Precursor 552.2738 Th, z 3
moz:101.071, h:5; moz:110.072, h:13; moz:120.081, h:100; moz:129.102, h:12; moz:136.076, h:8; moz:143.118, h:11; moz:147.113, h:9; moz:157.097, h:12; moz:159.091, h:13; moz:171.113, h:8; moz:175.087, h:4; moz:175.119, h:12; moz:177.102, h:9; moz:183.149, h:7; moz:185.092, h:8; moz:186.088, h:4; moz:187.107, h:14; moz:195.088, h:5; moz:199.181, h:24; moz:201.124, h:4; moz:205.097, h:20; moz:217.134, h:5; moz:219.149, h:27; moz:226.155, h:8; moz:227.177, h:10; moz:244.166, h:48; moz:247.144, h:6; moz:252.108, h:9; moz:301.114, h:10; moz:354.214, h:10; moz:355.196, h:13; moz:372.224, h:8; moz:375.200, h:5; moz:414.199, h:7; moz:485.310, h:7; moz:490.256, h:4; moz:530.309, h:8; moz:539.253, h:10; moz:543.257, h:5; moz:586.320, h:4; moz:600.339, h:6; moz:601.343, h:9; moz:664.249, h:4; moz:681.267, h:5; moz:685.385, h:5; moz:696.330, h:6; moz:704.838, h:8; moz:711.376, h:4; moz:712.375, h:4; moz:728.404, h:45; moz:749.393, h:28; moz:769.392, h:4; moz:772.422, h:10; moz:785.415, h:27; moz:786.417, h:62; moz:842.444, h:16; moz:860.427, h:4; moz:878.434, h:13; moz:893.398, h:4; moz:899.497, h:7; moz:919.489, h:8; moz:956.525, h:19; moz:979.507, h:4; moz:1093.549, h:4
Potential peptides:
1. VFWENHNPTQLNR: 0.99
Chemical formula: C74H107N23O21 | Intensity explained: 34%
Ions assigned: 175.12: y1+, 530.31: y4+, 728.40: y6+, 842.44: y7+, 979.51: y8+, 490.26: y8++, 1093.55: y9+, 704.84: y11++, 247.14: b2+, 711.38: y6-NH3+, 696.33: y11-NH3++, 219.15: a2+, 101.07: imm. Q, 110.07: imm. H, 120.08: imm. F, 159.09: imm. W

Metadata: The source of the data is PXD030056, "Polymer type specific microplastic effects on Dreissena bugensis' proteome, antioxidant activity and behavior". In terms of species, the sample is from Dreissena rostriformis bugensis. Sample details: material: digestive gland. Cleavage enzyme: trypsin. Instrument used: Q Exactive HF-X.